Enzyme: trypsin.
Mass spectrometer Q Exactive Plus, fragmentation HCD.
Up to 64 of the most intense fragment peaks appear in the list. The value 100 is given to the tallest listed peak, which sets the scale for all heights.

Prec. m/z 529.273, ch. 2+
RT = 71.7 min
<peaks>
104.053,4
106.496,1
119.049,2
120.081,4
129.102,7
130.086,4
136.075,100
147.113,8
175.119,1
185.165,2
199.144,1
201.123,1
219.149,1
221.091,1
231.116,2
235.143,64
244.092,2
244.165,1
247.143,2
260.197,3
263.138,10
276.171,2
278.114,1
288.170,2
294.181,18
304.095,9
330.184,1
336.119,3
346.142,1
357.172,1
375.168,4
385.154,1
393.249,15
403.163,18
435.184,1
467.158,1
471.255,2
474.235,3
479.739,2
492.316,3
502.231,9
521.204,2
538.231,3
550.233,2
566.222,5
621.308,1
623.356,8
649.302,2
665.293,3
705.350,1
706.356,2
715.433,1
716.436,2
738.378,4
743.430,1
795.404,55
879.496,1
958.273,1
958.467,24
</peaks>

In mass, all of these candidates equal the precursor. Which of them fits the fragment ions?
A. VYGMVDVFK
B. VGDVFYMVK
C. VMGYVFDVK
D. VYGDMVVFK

D (VYGDMVVFK). The b and y ion matches total 9 for A, 3 for B, 4 for C and 13 for D.

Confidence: 0.99
Labelled peaks:
imm. Y	136.075
a2	235.143
y7	795.404
y8	958.467
internal-GDMV	403.163
y2	294.181
y3	393.249
b2	263.138
internal-GDM	304.095
y1	147.113
y5	623.356
y1-H2O	129.102
b5	566.222
y6	738.378
y1-NH3	130.086
imm. M	104.053
imm. F	120.081
b6	665.293
y4	492.316
a5	538.231
internal-YGD	336.119
internal-MV	231.116
y2-H2O	276.171
internal-VF	247.143
y8++	479.739
internal-MVV	330.184
internal-DMV	346.142
b4	435.184
internal-VF-CO	219.149
internal-YGDM	467.158
internal-VV	199.144
internal-YG	221.091